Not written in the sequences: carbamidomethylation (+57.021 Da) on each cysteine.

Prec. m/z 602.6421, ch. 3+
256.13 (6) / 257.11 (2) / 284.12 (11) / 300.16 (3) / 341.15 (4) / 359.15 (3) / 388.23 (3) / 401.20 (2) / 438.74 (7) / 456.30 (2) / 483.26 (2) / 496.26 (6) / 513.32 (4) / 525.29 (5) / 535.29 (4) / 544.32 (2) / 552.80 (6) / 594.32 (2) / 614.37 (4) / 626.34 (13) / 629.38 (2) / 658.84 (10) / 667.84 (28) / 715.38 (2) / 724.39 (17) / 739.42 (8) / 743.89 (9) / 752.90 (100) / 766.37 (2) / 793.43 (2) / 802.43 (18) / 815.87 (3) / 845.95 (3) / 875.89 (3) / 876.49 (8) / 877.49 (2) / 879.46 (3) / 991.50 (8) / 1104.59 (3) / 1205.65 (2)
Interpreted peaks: b3-H2O (284.12), GLE internal (300.16), b4-H2O (341.15), b4 (359.15), y3 (388.23), GLET internal (401.20), y7++ (438.74), y8++ (496.26), y4 (525.29), y14+++ (535.29), y9++ (552.80), y10-H2O++ (594.32), y5 (626.34), y11-H2O++ (658.84), y11++ (667.84), y12-H2O++ (715.38), y12++ (724.39), y6 (739.42), y13-H2O++ (743.89), y13++ (752.90), y14-H2O++ (793.43), y14++ (802.43), y15++ (845.95), y8 (991.50), y9 (1104.59), y10 (1205.65)
Call: N(deam)SVGLETLDHLTHNVR
Chance of being right: 99%
PTMs: deamidation on N1
Precursor mass error: -1.3 ppm
From protein: 4-hydroxyphenylpyruvate dioxygenase (hppD, Q1D8M0)
Species: Myxococcus xanthus
Observed mass: 1804.904 Da
Residues whose order the peaks leave open: N14-R16

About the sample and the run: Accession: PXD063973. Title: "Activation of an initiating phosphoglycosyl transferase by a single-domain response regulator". The sample originates from Myxococcus xanthus DK 1622. Experimental condition: strain: DK1622 background; material: cells. Proteins were proteolysed with trypsin. The instrument was Orbitrap Exploris 480, and the fragmentation method was HCD.